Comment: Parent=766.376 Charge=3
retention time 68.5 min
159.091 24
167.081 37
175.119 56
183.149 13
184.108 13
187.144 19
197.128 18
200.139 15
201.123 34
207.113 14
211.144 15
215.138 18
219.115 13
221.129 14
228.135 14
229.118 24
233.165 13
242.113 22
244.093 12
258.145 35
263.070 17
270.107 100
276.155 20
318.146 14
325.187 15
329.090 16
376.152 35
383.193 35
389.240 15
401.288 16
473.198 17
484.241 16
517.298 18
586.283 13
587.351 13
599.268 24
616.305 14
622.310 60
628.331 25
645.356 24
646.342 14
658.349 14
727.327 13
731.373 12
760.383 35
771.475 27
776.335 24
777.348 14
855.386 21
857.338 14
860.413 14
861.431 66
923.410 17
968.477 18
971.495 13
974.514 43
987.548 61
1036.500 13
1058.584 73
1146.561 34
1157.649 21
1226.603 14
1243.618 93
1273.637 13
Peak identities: y10 at 1243.618 | y7 at 861.431 | y10^2 at 622.310 | y8 at 974.514 | b4-17 at 383.193 | y6 at 760.383 | y2-18 at 258.145 | y9 at 1146.561 | y5-17 at 628.331 | b7-18 at 776.335 | y5 at 645.356 | internal PD[Carbamidomethyl]LTD at 599.268 | y2 at 276.155 | a2 at 187.144 | y4 at 517.298 | b2 at 215.138 | b2-18 at 197.128 | b8-18 at 923.410 | internal TDQQ at 473.198 | internal PD[Carbamidomethyl]LT at 484.241 | y3 at 389.240 | b3-18 at 325.187 | b9-18 at 1036.500 | internal PD[Carbamidomethyl]LTDQ at 727.327
Leading candidate: LTQGC[Carbamidomethyl]FSFLPD[Carbamidomethyl]LTDQQIEK
Posterior probability: 90%
Mods: carbamidomethylation on C5 and carbamidomethylation on D11
Formula: C101H157N25O34S
Explained intensity: 43%
Bonds covered: 10 of 18
Protein match: Multifunctional fusion protein (rbcS, Q9TK51)
Protein positions: 3-21
Species: Phaeodactylum tricornutum
Measured neutral mass: 2296.106 Da
Order taken from the database: L1-T2, Q3-L9, E18-K19

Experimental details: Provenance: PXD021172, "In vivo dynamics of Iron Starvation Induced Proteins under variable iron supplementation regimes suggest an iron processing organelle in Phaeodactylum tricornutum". Sampled organism(s): Phaeodactylum tricornutum. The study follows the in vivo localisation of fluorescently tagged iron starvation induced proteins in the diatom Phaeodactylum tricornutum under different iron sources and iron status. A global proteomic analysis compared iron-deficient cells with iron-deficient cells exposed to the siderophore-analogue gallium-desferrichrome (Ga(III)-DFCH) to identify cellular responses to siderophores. The peptides result from digestion with trypsin. MS used: Q Exactive Plus.